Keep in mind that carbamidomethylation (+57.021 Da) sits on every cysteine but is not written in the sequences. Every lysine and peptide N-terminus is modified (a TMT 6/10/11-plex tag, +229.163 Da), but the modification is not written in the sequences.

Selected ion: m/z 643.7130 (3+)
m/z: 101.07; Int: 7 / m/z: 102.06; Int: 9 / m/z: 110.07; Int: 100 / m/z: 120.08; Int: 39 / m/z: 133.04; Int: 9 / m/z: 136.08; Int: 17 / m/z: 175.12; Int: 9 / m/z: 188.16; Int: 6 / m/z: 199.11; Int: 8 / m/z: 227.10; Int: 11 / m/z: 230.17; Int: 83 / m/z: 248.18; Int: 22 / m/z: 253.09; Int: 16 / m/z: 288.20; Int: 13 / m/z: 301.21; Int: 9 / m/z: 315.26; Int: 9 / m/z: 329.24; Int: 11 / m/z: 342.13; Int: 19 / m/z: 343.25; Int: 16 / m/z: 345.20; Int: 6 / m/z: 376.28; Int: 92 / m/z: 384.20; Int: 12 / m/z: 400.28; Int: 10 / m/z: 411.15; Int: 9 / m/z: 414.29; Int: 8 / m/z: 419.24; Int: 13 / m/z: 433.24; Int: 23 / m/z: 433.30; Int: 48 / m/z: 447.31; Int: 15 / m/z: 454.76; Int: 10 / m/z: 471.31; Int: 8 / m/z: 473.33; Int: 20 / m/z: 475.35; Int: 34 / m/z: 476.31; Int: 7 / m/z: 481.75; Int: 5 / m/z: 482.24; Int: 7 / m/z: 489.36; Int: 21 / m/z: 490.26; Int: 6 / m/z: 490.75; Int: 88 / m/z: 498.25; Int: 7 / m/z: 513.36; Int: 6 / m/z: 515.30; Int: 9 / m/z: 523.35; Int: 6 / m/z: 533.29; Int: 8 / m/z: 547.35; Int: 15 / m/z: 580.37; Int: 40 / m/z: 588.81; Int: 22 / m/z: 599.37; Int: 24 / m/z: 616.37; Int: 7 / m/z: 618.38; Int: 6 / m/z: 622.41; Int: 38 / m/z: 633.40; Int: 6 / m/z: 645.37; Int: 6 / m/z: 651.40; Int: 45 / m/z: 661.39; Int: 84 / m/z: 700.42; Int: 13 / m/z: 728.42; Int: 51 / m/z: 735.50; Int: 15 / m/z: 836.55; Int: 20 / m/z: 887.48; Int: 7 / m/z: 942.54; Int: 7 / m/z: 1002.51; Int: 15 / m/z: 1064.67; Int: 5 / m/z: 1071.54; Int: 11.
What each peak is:
ion	m/z
y1 +K	376.28
y2 +V	475.35
y3 +F	622.41
y4 +L	735.50
y5 +T	836.55
y7 +DI	1064.67
b1 +A	301.21
b2 +L	414.29
b3 +G	471.31
b4 +Q	599.37
b5 +E	728.42
b6++ +H	433.24
b7++ +D	490.75
b7-H2O++	481.75
b7-NH3++	482.24
b9-H2O++	588.81
a5	700.42
int. HD	253.09
Q immonium	101.07
E immonium	102.06
H immonium	110.07
F immonium	120.08
tag ion	230.17
Leading candidate: ALGQEHDITLFVK
ID confidence: 0.99
Mass error: +1.8 ppm | Bond coverage: 12 of 12 | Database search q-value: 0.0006 | Protein match: Chloride intracellular channel protein 6 (CLIC6, Q96NY7) | Residues: 446-458 | Organism: Homo sapiens

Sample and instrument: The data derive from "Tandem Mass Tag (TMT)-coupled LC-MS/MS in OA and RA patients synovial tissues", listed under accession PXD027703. The sample derives from Homo sapiens. The sample: run type: fraction series; material: synovial tissue; mixed groups: rheumatoid arthritis pools and osteoarthritis pools; extract: high pH reversed-phase peptide fraction. Digest: trypsin. The spectra come from Q Exactive, and fragmentation was by HCD.